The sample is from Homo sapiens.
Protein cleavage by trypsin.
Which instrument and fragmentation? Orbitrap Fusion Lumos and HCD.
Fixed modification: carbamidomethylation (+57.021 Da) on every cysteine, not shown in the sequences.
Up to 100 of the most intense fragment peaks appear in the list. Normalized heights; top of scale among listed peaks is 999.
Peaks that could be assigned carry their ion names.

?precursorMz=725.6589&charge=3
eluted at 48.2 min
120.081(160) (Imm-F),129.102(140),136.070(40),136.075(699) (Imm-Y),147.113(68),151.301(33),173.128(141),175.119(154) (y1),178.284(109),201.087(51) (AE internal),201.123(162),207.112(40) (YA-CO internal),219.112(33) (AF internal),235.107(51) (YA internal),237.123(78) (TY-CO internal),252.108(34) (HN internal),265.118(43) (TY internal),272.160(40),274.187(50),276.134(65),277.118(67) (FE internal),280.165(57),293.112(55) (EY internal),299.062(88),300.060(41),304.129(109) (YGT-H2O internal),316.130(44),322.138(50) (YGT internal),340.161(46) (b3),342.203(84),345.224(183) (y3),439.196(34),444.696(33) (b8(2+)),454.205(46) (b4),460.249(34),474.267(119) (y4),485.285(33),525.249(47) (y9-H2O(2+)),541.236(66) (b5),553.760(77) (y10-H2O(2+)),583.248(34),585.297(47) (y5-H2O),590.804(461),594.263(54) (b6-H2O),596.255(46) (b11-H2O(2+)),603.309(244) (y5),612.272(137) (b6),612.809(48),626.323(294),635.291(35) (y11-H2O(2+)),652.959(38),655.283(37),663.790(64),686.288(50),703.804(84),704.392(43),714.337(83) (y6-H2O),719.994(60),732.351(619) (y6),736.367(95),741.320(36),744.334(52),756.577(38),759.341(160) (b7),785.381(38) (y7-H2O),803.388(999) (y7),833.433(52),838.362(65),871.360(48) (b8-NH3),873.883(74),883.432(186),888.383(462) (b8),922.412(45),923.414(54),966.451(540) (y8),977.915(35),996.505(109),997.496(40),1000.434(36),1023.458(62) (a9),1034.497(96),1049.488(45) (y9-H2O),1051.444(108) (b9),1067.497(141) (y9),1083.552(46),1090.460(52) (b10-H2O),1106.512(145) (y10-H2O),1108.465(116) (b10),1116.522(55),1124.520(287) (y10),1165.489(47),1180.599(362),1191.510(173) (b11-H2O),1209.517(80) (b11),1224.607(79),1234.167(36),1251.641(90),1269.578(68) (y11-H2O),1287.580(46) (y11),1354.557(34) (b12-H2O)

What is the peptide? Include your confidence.
TTHNSAFEYGTYAEEEGLR (prob. 99%)

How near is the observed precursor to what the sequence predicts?
From the calculated m/z, 725.6590, an error of -0.2 ppm follows.

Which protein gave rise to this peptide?
Immunoglobulin superfamily member 3 (IGSF3, O75054), residues 733 to 751.

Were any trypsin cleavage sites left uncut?
No missed cleavages.

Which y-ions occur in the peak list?
y1, y3, y4, y5, y6, y7, y8, y9, y10 and y11.